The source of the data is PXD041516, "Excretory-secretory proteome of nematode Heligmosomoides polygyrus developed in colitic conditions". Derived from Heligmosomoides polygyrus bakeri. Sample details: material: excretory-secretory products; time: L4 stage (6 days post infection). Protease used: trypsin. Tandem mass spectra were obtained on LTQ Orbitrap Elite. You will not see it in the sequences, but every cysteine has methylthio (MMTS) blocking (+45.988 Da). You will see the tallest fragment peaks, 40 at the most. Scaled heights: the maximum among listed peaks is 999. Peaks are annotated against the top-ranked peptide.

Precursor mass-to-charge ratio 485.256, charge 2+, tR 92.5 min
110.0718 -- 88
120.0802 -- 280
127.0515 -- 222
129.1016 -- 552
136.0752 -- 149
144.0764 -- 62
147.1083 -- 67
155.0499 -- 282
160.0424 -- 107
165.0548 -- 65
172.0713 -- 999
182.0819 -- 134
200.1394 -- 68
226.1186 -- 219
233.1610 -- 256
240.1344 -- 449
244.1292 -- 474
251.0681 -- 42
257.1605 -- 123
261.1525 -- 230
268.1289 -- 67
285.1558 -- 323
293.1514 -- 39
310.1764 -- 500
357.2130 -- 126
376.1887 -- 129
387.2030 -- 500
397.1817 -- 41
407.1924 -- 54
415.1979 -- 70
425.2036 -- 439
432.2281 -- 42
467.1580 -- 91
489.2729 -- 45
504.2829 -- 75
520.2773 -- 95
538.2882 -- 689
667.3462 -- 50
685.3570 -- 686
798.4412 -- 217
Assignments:
| m/z | ion |
|---|---|
| 182.0819 | y(1) +Y |
| 310.1764 | y(2) +K |
| 425.2036 | y(3) +D |
| 538.2882 | y(4) +L |
| 685.3570 | y(5) +F |
| 798.4412 | y(6) +L |
| 172.0713 | b(2) +GN |
| 285.1558 | b(3) +L |
| 432.2281 | b(4) +F |
| 293.1514 | y(2)-NH3 |
| 407.1924 | y(3)-H2O |
| 520.2773 | y(4)-H2O |
| 667.3462 | y(5)-H2O |
| 268.1289 | b(3)-NH3 |
| 415.1979 | b(4)-NH3 |
| 144.0764 | a(2) |
| 257.1605 | a(3) |
| 244.1292 | internal DK |
| 357.2130 | internal LDK |
| 376.1887 | internal FLD |
| 489.2729 | internal LFLD |
| 504.2829 | internal FLDK |
| 120.0802 | imm. F |
| 136.0752 | imm. Y |
Top candidate: GNLFLDKY
Est. probability: 99%
Molecular formula: C46H68N10O13
Intensity explained: 64%
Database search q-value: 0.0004
Protein's organism: Heligmosomoides polygyrus
Residues whose order the peaks leave open: G1-N2